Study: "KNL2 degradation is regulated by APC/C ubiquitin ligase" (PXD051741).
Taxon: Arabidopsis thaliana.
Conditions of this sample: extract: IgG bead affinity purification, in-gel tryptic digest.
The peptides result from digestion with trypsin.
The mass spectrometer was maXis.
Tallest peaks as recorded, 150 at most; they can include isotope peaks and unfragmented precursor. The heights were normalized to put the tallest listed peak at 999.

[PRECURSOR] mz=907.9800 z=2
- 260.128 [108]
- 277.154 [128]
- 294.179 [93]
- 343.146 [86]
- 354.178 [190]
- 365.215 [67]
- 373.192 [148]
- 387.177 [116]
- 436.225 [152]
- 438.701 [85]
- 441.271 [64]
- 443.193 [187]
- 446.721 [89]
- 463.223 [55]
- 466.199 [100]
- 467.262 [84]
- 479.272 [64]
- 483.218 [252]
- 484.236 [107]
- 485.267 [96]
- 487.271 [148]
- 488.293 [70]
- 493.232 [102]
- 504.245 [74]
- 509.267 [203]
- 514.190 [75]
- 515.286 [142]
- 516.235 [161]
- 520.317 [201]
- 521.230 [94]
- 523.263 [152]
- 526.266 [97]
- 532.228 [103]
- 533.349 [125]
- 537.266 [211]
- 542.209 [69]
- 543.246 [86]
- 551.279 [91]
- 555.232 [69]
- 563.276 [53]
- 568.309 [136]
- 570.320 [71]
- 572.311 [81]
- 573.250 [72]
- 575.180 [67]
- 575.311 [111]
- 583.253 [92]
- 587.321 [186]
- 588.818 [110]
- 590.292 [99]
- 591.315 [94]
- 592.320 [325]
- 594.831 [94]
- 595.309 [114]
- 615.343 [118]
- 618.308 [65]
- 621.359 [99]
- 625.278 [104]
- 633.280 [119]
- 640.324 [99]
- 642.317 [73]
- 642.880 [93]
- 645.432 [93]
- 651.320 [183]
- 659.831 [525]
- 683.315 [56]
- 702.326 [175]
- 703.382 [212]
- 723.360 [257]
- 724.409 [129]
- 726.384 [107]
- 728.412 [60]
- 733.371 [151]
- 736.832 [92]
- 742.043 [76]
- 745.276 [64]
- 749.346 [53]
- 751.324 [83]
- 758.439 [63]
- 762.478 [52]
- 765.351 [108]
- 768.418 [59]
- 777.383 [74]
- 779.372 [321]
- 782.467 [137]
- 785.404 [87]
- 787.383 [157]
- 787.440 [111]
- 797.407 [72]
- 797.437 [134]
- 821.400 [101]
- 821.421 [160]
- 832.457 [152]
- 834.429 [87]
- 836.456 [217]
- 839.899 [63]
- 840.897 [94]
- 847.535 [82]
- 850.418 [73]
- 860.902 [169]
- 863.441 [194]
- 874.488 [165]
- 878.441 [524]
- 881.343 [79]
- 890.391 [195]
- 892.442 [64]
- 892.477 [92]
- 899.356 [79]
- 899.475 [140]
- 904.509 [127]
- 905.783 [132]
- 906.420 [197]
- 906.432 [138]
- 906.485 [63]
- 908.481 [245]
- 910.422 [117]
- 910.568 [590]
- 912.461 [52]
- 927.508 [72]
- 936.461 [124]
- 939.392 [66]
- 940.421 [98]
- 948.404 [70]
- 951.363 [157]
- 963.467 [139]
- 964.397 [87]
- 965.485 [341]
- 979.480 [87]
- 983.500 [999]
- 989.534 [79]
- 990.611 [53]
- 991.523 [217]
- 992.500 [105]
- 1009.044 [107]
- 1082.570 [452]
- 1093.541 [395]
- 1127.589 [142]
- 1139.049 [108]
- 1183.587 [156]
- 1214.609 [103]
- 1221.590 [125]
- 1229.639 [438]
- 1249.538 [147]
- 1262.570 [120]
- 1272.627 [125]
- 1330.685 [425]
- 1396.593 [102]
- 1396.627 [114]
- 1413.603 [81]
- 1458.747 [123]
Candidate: ATIAQTFVPVFMGSAFK, confident
Chemical formula: C86H131N19O22S
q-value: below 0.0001
Residues the ladder does not order: A1-A4, P9-V10, F11-M12, G13-S14, F16-K17
Matched peaks: 277.154 = y2-NH3 | 294.179 = y2 | 365.215 = y3 | 467.262 = b5-H2O | 485.267 = b5 | 509.267 = y5 | 568.309 = b6-H2O | 787.383 = y7 | 832.457 = b8 | 899.475 = prec-NH3^2 | 965.485 = y9-H2O | 983.500 = y9 | 1082.570 = y10 | 1229.639 = y11 | 1330.685 = y12 | 1458.747 = y13